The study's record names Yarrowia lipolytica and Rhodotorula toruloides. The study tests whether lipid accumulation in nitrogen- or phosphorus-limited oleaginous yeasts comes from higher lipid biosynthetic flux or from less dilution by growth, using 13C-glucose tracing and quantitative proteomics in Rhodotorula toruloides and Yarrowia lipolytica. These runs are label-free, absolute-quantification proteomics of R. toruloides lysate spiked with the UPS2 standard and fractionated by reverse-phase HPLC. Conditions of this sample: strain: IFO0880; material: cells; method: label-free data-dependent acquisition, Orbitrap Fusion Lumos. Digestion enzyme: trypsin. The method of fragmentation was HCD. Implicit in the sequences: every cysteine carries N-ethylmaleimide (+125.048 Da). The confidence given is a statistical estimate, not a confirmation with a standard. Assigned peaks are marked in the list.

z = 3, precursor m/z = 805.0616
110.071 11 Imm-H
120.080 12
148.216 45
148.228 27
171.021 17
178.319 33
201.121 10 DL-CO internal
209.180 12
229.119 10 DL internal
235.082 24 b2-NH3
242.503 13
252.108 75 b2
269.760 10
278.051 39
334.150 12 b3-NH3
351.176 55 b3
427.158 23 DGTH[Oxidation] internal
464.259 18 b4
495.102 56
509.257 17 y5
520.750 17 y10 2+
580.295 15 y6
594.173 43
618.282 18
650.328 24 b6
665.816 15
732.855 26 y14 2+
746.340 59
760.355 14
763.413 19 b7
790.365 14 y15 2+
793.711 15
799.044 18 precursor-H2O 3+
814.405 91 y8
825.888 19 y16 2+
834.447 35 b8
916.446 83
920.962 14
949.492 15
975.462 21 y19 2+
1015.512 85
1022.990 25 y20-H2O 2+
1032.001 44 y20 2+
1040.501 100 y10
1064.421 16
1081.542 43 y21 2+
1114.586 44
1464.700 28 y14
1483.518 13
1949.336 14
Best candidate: NHVLADLADGTH[Oxidation]IPEPHASTSSK
Probability correct: 70%